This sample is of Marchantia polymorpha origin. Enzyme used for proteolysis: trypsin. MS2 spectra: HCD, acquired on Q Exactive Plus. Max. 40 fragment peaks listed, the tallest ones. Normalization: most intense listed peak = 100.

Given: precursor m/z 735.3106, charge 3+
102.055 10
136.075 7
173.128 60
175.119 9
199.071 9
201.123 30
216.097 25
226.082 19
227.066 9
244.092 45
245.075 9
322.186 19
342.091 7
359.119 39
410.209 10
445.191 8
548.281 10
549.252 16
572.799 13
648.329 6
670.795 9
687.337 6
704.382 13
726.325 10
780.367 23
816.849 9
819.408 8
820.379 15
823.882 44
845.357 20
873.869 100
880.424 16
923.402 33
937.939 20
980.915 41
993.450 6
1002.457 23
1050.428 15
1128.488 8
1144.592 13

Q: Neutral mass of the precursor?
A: 2202.910 Da, obtained as 3 × (m/z − 1.00728).

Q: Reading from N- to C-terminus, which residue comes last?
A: R (arginine).

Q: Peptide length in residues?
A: The peptide is 18 residues long.

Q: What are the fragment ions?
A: y1 +R (175.119) | y2 +F (322.186) | y4 +PE (548.281) | y5 +R (704.382) | y6 +D (819.408) | y6++ (410.209) | y8++ +YD (549.252) | y10++ +QD (670.795) | y12++ +YE (816.849) | y13++ +G (845.357) | y14++ +G (873.869) | y15++ +V (923.402) | y16++ +D (980.915) | b2 +NE (244.092) | b3 +D (359.119) | b2-H2O (226.082) | b2-NH3 (227.066) | b3-NH3 (342.091) | a2 (216.097) | internal ED (245.075) | immonium E (102.055) | immonium Y (136.075)

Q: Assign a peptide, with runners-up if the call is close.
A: NEDVGGYEQDYDDRPEFR
Confidence in the match: very high, 99%
Close rivals: none in contention

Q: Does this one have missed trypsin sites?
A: Missed cleavages: none.